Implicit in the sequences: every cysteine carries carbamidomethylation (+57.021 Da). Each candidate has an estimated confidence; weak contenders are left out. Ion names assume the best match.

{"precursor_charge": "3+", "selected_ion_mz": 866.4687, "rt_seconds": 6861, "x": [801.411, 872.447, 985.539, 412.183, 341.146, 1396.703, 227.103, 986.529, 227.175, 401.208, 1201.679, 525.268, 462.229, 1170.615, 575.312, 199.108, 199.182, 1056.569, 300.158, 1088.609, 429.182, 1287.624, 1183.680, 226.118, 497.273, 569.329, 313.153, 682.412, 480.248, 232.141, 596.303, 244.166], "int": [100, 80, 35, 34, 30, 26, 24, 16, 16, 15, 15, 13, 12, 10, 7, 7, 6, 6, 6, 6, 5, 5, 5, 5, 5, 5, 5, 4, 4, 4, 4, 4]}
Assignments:
- 232.141: y2 +GR
- 462.229: y4 +TE
- 575.312: y5 +I
- 801.411: y7 +PE
- 401.208: y7(2+)
- 872.447: y8 +A
- 985.539: y9 +I
- 1056.569: y10 +A
- 1170.615: y11 +N
- 1396.703: y13 +PE
- 227.175: b2 +LL
- 569.329: b6
- 682.412: b7 +L
- 1088.609: b11
- 1201.679: b12 +L
- 1183.680: b12-H2O
- 199.182: a2
- 199.108: internal PE-CO
- 227.103: internal PE
- 341.146: internal PEN
- 412.183: internal PENA
- 525.268: internal PENAI
- 596.303: internal PENAIA
Putative IDs: {"LLVGEGLGYSVLPENAIAPEITEGR": "99%"}
Modifications: none
Elemental formula: C116H189N29O38
Monoisotopic mass: 2596.3748 Da
Bonds covered: 13 of 24
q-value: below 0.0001
Protein: Transcriptional regulator, LysR family (Pden_4118, A1B9I8)
Protein positions: 235-259
Protein's organism: Paracoccus denitrificans
Neutral mass: 2596.384 Da

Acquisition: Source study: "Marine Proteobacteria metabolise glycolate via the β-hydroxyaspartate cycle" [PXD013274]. Source species: Paracoccus denitrificans PD1222. Recorded for this sample: strain: PD1222; material: cells; time: mid-exponential phase; extract: SDS lysate, tryptic peptides (SP3). The enzyme used for digestion was trypsin. Spectra were acquired on Q Exactive.